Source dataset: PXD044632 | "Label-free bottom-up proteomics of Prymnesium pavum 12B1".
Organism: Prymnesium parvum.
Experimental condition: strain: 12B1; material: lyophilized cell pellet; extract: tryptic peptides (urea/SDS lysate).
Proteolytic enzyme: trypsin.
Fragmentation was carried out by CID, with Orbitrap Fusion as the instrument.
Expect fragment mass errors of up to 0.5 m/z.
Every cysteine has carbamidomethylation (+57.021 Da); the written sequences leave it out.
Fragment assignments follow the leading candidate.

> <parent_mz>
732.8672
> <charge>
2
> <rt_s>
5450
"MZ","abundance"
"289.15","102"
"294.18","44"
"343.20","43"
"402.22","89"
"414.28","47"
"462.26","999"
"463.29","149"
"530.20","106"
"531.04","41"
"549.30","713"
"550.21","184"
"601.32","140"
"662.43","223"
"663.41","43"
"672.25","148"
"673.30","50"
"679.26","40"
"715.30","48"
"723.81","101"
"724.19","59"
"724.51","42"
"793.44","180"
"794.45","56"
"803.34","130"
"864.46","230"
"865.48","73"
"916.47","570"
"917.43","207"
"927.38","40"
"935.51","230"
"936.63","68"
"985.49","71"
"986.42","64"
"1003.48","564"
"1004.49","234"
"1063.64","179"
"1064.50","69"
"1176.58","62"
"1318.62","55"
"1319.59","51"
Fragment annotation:
  289.15 b_3
  294.18 y_2
  402.22 b_4
  462.26 y_4
  463.29 y_4+i
  530.20 b_5
  531.04 b_5+i
  549.30 y_5
  550.21 y_5+i
  601.32 b_6
  662.43 y_6
  663.41 y_6+i
  672.25 b_7
  673.30 b_7+i
  723.81 prec-18^2
  793.44 y_7
  794.45 y_7+i
  803.34 b_8
  864.46 y_8
  865.48 y_8+i
  916.47 b_9
  917.43 b_9+i
  935.51 y_9
  936.63 y_9+i
  985.49 b_10-18
  1003.48 b_10
  1004.49 b_10+i
  1063.64 y_10
  1064.50 y_10+i
  1176.58 y_11
  1318.62 b_13
  1319.59 b_13+i
Top hit: GCALQAAMLSPAFK, almost certain
PTMs: only the fixed ones
Elemental formula: C64H105N17O18S2
Mass error: -4.5 ppm
Bond coverage: 10 of 13
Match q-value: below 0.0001
Protein match: Heat shock protein 70 (AB1Y20_014530, A0AB34IAS9)
Location: 377-390
Organism: Prymnesium parvum
Order not fixed by the main ion series: G1-A3, P11-A12